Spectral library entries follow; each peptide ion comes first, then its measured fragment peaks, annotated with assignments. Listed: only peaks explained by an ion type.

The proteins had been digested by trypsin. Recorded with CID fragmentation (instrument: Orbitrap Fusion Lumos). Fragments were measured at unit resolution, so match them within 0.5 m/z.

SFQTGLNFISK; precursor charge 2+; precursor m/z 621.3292
(1095.40) 9 (b(10))
(1008.16) 26 (b(9))
(1007.21) 17 (y(9))
(990.31) 11 (b(9)-18 or y(9)-17)
(879.28) 66 (y(8))
(778.26) 47 (y(7))
(721.21) 18 (y(6))
(612.19) 100 (precursor-18^2)
(608.20) 35 (y(5))
(577.52) 13 (y(10)^2)
(521.13) 17 (b(5))
(504.13) 74 (y(9)^2)
(502.94) 10 (b(5)-18)
(494.10) 12 (y(4))
(463.95) 23 (b(4))
(347.14) 10 (y(3))
(234.09) 16 (y(2))
(207.09) 10 (a(2))
Estimated probability: 0.99

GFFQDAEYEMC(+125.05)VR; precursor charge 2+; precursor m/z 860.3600
(1545.46) 16 (b(12))
(1368.41) 12 (y(10))
(1240.34) 61 (y(9))
(1125.44) 54 (y(8))
(1087.25) 22 (b(9))
(1054.38) 55 (y(7))
(958.35) 29 (b(8))
(940.18) 7 (b(8)-18)
(925.17) 100 (y(6))
(795.05) 43 (b(7))
(777.14) 23 (b(7)-18)
(762.09) 54 (y(5))
(758.16) 57 (y(11)^2)
(749.16) 8 (y(11)-18^2)
(684.70) 16 (y(10)^2)
(665.97) 18 (b(6))
(648.04) 7 (b(6)-18)
(633.01) 43 (y(4))
(595.07) 10 (b(5))
(502.05) 35 (y(3))
Estimated probability: 0.99